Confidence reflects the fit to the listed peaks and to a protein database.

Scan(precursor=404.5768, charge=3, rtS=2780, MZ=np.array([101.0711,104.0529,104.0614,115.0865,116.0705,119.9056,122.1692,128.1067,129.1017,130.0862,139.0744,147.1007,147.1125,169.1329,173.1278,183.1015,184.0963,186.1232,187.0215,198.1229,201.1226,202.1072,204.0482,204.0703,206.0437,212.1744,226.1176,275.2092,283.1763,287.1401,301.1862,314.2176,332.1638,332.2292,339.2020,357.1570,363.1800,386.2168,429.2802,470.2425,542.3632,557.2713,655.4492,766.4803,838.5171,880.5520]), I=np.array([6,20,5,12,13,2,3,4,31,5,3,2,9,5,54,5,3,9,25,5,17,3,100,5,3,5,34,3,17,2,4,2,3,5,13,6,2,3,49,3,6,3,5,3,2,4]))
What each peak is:
ion	m/z
y1 +K	147.1125
y2 +K	275.2092
y3 +G	332.2292
y4 +P	429.2802
y5 +I	542.3632
y6 +I	655.4492
y8 +PQ	880.5520
b2 +SL	201.1226
b3 +M	332.1638
b5 +PQ	557.2713
y1-H2O	129.1017
y1-NH3	130.0862
y3-H2O	314.2176
y7-NH3	766.4803
a2	173.1278
internal PGK	283.1763
internal PQI	339.2020
internal MPQ	357.1570
internal LMPQ	470.2425
Q immonium	101.0711
M immonium	104.0529
Likeliest peptide: SLMPQIIPGKK
ID confidence: high
Elemental formula: C55H98N14O14S
Theoretical neutral mass: 1210.7108 Da
Mass error: -1.8 ppm
Share of listed intensity explained: 51%
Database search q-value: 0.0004
Stretches of unproven order: S1-L2, P4-Q5

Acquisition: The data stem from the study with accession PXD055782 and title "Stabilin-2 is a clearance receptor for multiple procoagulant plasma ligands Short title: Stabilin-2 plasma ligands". Species sampled: Homo sapiens. Sample conditions: material: cultured cells incubated with human plasma; treatment: human plasma and biotin (TurboID proximity labeling); extract: streptavidin pull-down of biotinylated proteins. Proteins were digested with trypsin. Run on Q Exactive, fragmented with HCD.